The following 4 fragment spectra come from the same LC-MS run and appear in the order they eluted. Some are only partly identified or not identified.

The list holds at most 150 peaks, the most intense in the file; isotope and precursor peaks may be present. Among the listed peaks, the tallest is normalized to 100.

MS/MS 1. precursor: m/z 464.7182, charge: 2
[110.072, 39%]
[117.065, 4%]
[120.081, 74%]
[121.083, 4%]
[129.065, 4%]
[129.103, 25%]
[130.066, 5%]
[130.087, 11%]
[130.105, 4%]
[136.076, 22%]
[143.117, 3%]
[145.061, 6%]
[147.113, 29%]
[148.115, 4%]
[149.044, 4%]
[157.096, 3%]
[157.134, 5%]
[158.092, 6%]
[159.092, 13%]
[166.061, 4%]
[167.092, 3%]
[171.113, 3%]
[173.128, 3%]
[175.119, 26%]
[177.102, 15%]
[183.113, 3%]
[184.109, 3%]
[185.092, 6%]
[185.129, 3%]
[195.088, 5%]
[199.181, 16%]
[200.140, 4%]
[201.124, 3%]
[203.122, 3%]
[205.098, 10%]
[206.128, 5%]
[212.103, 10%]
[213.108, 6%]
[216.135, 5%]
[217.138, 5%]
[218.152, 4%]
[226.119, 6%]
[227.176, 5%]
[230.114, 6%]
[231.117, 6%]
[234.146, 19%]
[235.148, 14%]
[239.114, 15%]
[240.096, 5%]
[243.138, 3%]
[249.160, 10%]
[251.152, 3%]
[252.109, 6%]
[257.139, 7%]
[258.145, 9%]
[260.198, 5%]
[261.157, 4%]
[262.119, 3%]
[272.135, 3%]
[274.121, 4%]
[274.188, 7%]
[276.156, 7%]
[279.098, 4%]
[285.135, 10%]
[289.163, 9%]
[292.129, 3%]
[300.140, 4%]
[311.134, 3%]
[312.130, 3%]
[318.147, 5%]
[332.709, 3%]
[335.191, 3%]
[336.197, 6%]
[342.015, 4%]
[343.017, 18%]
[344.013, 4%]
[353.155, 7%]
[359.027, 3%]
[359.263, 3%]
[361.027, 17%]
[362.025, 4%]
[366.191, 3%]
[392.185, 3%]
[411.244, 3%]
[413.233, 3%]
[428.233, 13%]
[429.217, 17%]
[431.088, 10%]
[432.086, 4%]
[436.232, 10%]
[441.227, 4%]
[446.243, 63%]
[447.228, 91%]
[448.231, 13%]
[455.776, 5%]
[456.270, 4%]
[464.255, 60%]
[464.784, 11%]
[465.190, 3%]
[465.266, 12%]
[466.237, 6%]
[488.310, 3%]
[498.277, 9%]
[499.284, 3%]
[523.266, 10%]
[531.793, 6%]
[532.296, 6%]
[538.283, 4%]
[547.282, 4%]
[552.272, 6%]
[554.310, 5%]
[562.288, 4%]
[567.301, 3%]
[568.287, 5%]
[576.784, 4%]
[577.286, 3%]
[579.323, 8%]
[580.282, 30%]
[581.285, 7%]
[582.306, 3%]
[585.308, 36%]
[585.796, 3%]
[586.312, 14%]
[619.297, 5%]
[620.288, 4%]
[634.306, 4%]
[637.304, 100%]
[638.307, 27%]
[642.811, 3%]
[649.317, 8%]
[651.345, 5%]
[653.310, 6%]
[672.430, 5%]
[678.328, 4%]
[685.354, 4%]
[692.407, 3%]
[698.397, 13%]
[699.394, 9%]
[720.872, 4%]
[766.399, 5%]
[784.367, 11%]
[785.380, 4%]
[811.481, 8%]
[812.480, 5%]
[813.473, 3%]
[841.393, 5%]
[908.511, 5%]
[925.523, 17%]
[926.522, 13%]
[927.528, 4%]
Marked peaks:
117.065: a2
120.081: Imm-F
121.083: Imm-F iso1
145.061: b2
158.092: y1-17
175.119: y1
262.119: internal-GFG
272.135: y3-17
274.121: b3-18
289.163: y3
292.129: b3
436.232: y4
523.266: y5
580.282: y6
581.285: y6 iso1
619.297: y7-18
620.288: y7-17
637.304: y7
638.307: y7 iso1
784.367: y8
841.393: y9
Potential peptides: {"SGFGGSFGGR": "near certain"}
Theoretical neutral mass: 927.4199 Da; Precursor mass error: +2.1 ppm; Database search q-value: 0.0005; Protein's organism: Bos taurus; Termini: one end was not made by the enzyme

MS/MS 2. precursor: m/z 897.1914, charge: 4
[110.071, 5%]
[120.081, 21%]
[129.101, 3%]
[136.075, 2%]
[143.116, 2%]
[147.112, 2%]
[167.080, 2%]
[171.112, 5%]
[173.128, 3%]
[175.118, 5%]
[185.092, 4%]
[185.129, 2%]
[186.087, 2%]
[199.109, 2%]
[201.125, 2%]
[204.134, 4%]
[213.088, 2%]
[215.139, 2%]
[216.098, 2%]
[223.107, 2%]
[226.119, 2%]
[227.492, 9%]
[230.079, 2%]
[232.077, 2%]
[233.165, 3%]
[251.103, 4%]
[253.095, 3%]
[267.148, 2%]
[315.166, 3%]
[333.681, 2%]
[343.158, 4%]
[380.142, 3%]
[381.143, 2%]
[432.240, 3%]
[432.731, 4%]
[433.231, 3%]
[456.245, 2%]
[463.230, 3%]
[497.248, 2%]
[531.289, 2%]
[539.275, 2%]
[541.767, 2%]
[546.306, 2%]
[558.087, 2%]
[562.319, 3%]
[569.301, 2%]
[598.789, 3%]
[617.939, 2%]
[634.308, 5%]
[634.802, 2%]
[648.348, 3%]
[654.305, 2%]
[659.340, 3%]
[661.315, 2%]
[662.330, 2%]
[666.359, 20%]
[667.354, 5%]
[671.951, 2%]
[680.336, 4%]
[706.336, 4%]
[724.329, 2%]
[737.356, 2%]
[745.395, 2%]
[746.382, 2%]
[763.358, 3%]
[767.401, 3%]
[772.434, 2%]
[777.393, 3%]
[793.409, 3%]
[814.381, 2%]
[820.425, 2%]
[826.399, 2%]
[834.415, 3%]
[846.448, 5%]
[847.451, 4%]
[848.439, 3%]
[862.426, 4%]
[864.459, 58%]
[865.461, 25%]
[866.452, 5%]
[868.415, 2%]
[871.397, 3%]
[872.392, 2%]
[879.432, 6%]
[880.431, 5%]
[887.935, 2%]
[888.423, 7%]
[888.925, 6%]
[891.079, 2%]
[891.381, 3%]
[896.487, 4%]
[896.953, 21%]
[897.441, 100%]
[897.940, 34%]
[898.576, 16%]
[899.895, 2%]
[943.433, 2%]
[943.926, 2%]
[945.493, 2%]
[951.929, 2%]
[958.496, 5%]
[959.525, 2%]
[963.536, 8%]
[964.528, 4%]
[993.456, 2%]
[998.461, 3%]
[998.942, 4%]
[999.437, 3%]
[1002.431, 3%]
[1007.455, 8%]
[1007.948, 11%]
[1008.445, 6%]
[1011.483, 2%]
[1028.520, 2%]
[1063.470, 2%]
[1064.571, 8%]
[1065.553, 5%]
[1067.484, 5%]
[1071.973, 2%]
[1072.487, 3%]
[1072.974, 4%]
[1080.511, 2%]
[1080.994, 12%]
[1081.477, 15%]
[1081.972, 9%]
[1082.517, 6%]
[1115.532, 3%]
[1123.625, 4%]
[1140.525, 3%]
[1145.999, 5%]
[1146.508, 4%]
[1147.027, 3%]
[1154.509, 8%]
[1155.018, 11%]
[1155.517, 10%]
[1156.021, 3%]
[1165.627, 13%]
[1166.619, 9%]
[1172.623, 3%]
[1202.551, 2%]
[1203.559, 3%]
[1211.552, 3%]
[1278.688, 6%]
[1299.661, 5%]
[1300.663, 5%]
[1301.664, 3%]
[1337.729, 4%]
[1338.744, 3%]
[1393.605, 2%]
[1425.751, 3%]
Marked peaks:
110.071: Imm-H
120.081: Imm-F
129.101: y1-18
143.116: internal-GL-28
147.112: y1
171.112: internal-GL
173.128: internal-LS-28
186.087: internal-AN
199.109: internal-PT
201.125: internal-LS
204.134: y2
215.139: internal-IT
216.098: internal-NT
253.095: b2
315.166: internal-KEG
333.681: y6(2+)
432.240: y4
432.731: y8(2+)
433.231: y8(2+) iso1
463.230: internal-PHLD
497.248: b9-18(2+)
541.767: b10(2+)
546.306: internal-PTPHL
569.301: y5
598.789: b11(2+)
634.308: b12(2+)
648.348: y6-18
654.305: b13-17(2+)
662.330: b6-18
666.359: y6
680.336: b6
706.336: b14(2+)
763.358: b15(2+)
767.401: y7
793.409: b7
846.448: y8-18
847.451: y8-18 iso1
862.426: b8-18
864.459: y8
865.461: y8 iso1
871.397: b17(2+)
891.381: b18-17(2+)
899.895: b18(2+)
943.433: b19(2+)
943.926: b19(2+) iso1
963.536: y9
998.461: b20-18(2+)
998.942: b20-17(2+)
999.437: b20-17(2+) iso1
1007.455: b20(2+)
1007.948: b20(2+) iso1
1008.445: b20(2+) iso2
1011.483: b9
1064.571: y10
1071.973: b21-18(2+)
1072.487: b21-17(2+)
1080.994: b21(2+)
1082.517: b10
1145.999: b22-17(2+)
1146.508: b22-17(2+) iso1
1154.509: b22(2+)
1155.018: b22(2+) iso1
1155.517: b22(2+) iso2
1156.021: b22(2+) iso3
1165.627: y11
1202.551: b23-17(2+)
1278.688: y12
1425.751: y13
Potential peptides: {"HDKEGLLSMANAGSNTN[Deamidated]GSQFFITTVPTPHLDGK": "very likely"}
Theoretical neutral mass: 3584.7206 Da; Precursor mass error: +4.4 ppm; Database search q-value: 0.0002; Protein's organism: Bos taurus

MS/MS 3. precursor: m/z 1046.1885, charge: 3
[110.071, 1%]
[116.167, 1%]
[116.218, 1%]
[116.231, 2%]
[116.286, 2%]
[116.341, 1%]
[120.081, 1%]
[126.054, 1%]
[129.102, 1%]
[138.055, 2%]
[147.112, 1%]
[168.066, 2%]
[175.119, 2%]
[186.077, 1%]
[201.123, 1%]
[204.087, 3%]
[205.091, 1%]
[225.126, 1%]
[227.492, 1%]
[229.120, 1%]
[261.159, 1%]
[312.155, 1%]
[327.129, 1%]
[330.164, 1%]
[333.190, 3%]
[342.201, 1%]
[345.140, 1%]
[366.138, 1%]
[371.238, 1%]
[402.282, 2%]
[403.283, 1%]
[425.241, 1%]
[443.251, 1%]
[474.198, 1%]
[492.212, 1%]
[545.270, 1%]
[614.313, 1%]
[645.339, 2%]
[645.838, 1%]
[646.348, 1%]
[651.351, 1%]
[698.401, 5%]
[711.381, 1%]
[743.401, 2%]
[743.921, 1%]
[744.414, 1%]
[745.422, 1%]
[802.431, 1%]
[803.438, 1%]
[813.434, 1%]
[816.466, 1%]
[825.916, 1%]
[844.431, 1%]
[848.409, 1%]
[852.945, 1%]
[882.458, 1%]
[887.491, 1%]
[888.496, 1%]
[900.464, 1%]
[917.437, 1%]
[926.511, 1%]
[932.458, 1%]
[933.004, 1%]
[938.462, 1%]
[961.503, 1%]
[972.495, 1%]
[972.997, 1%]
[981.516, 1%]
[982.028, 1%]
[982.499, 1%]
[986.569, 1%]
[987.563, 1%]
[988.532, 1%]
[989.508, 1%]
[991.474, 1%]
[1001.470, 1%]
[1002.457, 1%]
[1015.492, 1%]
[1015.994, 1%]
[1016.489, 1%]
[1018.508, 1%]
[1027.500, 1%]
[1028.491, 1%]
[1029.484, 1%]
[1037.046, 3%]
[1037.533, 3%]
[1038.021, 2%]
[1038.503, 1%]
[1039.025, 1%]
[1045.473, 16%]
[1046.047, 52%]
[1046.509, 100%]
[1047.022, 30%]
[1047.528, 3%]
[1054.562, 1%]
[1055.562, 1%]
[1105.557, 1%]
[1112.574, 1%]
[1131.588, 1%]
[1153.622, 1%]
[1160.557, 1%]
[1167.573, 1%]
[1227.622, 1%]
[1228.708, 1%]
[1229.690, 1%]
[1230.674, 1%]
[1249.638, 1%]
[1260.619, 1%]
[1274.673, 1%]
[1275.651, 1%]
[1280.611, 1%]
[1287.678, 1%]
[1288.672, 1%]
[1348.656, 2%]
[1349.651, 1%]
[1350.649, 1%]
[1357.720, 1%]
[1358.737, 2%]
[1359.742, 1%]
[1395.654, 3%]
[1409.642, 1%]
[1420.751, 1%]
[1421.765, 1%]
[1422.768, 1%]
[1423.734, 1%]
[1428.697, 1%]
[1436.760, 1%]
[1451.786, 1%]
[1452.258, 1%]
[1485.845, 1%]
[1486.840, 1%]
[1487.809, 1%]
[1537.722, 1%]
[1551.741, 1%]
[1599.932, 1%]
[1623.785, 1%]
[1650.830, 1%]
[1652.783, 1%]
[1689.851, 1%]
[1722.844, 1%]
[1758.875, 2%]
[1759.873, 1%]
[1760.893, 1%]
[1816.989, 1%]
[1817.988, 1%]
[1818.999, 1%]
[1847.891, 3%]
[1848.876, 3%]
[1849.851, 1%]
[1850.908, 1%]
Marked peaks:
110.071: Imm-H
120.081: Imm-F
175.119: y1
312.155: internal-DLT-18
330.164: internal-DLT
371.238: y3
443.251: internal-DLTI
698.401: y6
813.434: y7
825.916: y14(2+)
882.458: y15(2+)
926.511: y8
989.508: y17(2+)
1027.500: b11-17
1037.533: y9-18
1038.021: y18-18(2+)
1038.503: y18-17(2+)
1112.574: y10
1249.638: y11
1409.642: y12
1537.722: y13
1650.830: y14
1847.891: y16-17
Potential peptides: {"AFPQAAN[Deamidated]GSAKDLTILQC[Carbamidomethyl]HGELDPMVPVR": "toss-up", "AFPQAANGSAKDLTILQC[Carbamidomethyl]HGELDPMVPVR isolated at M+1": "long shot", "AFPQ[Deamidated]AANGSAKDLTILQC[Carbamidomethyl]HGELDPMVPVR": "long shot"}
Protein's organism: Bos taurus

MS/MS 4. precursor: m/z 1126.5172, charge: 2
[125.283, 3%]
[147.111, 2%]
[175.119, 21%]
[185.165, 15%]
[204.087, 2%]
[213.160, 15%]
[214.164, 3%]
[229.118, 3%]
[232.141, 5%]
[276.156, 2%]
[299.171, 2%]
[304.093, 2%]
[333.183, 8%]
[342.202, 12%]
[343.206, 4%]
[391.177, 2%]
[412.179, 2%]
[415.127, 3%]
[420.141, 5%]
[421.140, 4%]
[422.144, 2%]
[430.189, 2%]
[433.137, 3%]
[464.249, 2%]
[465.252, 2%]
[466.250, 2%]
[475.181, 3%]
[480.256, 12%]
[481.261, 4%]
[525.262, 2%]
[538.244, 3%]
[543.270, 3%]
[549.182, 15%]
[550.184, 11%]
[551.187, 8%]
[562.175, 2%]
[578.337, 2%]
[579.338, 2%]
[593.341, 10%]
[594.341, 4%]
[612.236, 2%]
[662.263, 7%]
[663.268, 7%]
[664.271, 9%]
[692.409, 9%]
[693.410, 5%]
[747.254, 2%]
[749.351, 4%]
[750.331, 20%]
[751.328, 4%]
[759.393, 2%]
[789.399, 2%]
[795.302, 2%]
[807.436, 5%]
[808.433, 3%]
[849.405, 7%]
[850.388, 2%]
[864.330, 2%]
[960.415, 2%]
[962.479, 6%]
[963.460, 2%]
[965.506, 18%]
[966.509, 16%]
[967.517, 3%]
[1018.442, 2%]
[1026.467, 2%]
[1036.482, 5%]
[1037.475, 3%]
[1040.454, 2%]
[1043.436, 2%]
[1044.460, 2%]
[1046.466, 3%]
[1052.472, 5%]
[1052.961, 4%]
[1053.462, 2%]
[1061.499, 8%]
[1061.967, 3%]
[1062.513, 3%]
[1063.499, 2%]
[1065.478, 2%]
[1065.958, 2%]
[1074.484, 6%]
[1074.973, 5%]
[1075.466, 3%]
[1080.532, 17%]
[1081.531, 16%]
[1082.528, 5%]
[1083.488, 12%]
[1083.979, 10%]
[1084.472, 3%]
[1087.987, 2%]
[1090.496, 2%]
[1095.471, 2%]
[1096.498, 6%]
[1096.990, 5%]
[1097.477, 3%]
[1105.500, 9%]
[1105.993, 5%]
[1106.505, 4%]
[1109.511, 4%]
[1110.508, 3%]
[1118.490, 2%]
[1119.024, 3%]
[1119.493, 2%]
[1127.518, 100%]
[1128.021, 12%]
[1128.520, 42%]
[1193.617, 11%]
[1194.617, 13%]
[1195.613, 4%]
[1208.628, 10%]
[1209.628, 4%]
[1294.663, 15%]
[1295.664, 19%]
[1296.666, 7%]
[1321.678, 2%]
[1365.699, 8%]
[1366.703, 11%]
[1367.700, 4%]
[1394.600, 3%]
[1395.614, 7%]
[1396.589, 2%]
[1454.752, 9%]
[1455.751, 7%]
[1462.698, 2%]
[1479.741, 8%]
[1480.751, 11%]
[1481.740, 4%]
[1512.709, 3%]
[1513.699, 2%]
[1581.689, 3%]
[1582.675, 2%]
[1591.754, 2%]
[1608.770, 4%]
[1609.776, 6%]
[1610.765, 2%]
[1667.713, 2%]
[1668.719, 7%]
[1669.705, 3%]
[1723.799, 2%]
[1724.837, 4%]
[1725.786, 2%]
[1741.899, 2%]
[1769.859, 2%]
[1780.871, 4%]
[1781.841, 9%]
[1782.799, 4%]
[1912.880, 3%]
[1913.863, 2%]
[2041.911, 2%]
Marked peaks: no ion series assigned
Potential peptides: unassigned

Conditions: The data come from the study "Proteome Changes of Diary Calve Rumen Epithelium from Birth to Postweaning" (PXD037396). Species: Bos taurus. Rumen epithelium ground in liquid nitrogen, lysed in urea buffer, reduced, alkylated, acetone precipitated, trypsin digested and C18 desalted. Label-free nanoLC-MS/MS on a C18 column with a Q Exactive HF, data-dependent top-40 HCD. The sample: strain: Holstein; material: rumen epithelium. Protease for the digest: trypsin. MS instrument: Q Exactive HF | fragmentation: HCD.